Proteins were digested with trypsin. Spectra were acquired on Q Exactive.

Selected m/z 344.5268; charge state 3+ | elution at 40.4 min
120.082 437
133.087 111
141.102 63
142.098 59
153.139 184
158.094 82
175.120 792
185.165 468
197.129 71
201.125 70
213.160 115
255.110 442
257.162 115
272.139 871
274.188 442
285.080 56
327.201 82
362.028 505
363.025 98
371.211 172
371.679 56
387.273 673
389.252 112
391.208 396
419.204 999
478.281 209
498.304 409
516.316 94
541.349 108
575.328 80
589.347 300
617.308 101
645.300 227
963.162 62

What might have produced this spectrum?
{"DRFPELVR": "99%"}

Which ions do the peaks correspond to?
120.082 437 imm. F
133.087 111 ?
141.102 63 ?
142.098 59 ?
153.139 184 ?
158.094 82 y1-NH3
175.120 792 y1
185.165 468 int. LV-CO
197.129 71 ?
201.125 70 ?
213.160 115 int. LV
255.110 442 b2-NH3
257.162 115 y2-NH3
272.139 871 b2
274.188 442 y2
285.080 56 ?
327.201 82 ?
362.028 505 ?
363.025 98 ?
371.211 172 ?
371.679 56 ?
387.273 673 y3
389.252 112 ?
391.208 396 a3
419.204 999 b3
478.281 209 ?
498.304 409 y4-H2O
516.316 94 y4
541.349 108 ?
575.328 80 ?
589.347 300 ?
617.308 101 a5
645.300 227 b5
963.162 62 ?

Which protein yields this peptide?
Erythritol kinase (eryA, Q2YIQ1), residues 387 to 394.

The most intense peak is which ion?
The signal at m/z 419.204 is annotated b3: the first 3 residues (DRF), charge 1+.

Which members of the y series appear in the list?
y1, y2, y3 and y4.

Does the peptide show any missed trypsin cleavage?
1 missed: after R2.